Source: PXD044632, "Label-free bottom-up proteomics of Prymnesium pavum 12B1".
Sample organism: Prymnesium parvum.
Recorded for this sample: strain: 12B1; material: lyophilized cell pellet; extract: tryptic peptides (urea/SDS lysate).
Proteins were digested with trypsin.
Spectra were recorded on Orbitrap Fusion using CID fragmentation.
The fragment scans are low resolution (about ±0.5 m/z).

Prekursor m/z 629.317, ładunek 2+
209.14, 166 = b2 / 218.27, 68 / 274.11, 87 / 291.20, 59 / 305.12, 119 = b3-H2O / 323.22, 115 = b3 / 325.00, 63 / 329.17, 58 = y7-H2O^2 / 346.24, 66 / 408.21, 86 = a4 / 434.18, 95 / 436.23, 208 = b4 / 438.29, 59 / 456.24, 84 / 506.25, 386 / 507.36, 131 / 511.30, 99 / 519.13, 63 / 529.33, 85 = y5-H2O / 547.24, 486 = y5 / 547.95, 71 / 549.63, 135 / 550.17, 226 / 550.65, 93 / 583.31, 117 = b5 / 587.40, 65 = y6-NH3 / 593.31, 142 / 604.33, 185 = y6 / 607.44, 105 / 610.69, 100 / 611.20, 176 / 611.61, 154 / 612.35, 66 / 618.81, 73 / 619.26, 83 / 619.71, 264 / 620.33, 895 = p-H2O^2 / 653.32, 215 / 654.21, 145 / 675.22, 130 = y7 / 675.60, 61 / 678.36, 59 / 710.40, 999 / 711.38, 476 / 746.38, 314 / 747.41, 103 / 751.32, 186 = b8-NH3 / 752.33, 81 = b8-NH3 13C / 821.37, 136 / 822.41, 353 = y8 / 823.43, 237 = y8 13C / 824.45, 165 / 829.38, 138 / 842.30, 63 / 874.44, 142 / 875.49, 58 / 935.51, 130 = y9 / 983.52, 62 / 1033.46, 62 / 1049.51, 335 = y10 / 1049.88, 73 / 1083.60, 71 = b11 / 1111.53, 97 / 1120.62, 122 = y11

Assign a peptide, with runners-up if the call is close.
HANIFAGGSLDR
Confidence in the match: very high
Not ruled out: none in contention

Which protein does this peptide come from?
Uncharacterized protein (AB1Y20_011128, A0AB34IKY5), residues 483 to 494.

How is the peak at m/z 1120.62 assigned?
The ion y11 accounts for m/z 1120.62: the last 11 residues (ANIFAGGSLDR), charge 1+.